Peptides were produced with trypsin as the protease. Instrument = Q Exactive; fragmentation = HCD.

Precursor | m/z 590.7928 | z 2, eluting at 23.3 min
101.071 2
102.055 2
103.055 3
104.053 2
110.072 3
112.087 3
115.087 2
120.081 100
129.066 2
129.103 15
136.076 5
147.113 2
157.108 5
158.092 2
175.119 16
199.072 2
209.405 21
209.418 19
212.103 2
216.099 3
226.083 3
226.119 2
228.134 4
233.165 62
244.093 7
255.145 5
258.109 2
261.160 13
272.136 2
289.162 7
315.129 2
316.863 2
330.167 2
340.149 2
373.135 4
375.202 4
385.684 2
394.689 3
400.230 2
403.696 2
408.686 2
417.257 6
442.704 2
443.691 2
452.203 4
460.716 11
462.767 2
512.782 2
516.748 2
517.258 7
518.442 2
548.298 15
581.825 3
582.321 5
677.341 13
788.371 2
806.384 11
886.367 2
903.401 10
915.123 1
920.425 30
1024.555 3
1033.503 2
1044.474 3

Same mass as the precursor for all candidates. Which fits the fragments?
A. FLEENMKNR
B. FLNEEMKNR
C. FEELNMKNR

FLNEEMKNR, labeled B. The b and y ions that match come to 9 for A, 13 for B and 6 for C.

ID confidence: 99%
Peaks accounted for: 102.055 immonium E; 104.053 immonium M; 112.087 immonium R-NH3; 120.081 immonium F; 157.108 y1-H2O+; 158.092 y1-NH3+; 175.119 y1+; 216.099 int(NE-CO); 226.083 int(NE-H2O); 228.134 int(LN); 233.165 a2+; 244.093 int(NE); 261.160 b2+; 272.136 y2-NH3+; 289.162 y2+; 330.167 y5-H2O++; 373.135 int(NEE); 375.202 b3+; 394.689 y6-H2O++; 400.230 y3-NH3+; 403.696 y6++; 417.257 y3+; 452.203 y7-NH3++; 460.716 y7++; 517.258 y8++; 548.298 y4+; 677.341 y5+; 788.371 y6-H2O+; 806.384 y6+; 903.401 y7-NH3+; 920.425 y7+; 1033.503 y8+